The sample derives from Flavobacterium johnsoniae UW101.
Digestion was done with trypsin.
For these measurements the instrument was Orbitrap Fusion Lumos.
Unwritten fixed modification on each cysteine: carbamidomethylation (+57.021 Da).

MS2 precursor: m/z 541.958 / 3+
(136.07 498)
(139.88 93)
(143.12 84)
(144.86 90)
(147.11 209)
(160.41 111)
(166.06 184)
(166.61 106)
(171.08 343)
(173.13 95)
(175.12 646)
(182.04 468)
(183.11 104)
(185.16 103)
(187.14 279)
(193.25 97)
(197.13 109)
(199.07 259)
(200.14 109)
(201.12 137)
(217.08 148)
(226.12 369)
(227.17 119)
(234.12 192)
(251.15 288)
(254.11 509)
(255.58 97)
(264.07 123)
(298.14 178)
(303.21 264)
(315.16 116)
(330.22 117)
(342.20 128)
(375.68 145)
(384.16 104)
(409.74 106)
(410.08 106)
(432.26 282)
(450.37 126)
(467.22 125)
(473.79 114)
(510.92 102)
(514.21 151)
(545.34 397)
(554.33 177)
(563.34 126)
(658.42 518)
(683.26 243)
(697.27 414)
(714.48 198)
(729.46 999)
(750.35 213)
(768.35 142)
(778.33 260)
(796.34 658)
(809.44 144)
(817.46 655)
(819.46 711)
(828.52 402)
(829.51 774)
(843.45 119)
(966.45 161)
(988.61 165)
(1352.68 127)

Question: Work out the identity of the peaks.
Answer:
175.12: y1 +R
303.21: y2 +K
432.26: y3 +E
545.34: y4 +I
658.42: y5 +L
729.46: y6 +A
828.52: y7 +V
251.15: b2 +IH
467.22: b4 +SE
697.27: b6 +DD
796.34: b7 +V
966.45: b9 +VA
778.33: b7-H2O
768.35: a7

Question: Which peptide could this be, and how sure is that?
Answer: {"IHSEDDVVALIEKR": "99%"}

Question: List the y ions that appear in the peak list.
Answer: y1, y2, y3, y4, y5, y6 and y7.